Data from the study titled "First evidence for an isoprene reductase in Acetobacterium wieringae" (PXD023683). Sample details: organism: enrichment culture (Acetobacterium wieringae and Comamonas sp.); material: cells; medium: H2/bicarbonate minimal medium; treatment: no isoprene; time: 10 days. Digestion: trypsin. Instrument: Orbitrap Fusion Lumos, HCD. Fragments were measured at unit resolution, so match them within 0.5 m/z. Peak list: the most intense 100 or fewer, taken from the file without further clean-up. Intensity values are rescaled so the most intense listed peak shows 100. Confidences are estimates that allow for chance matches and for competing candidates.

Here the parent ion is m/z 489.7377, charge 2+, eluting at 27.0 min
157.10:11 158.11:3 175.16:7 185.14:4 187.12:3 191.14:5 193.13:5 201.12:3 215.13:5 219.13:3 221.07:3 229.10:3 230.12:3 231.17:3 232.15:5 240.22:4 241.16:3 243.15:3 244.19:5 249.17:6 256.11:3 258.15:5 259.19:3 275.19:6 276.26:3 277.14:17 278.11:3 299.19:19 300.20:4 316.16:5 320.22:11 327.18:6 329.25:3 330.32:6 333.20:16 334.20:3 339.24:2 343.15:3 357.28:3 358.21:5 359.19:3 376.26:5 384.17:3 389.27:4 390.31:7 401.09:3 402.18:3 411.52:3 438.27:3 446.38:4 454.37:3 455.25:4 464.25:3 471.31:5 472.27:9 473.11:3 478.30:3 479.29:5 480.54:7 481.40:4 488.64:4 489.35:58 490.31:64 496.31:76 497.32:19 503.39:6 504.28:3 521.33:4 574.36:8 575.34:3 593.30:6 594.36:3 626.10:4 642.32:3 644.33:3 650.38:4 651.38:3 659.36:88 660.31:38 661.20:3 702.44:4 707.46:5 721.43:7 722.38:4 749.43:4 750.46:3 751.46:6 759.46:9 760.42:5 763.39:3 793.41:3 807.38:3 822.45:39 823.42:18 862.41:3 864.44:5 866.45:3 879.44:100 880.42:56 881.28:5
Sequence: VGYYYTGR - 99%
Mods: none
Chemical formula: C46H63N11O13
Calculated monoisotopic mass: 977.4607 Da
Explained intensity: 52%
Peak labels:
  157.10 b2
  175.16 y1
  215.13 y2-NH3
  232.15 y2
  316.16 y3-NH3
  320.22 b3
  333.20 y3
  478.30 y4-H2O
  479.29 y4-NH3
  496.31 y4
  497.32 y4 isotope
  642.32 y5-NH3
  659.36 y5
  660.31 y5 isotope
  822.45 y6
  823.42 y6 isotope
  862.41 y7-NH3
  879.44 y7
  880.42 y7 isotope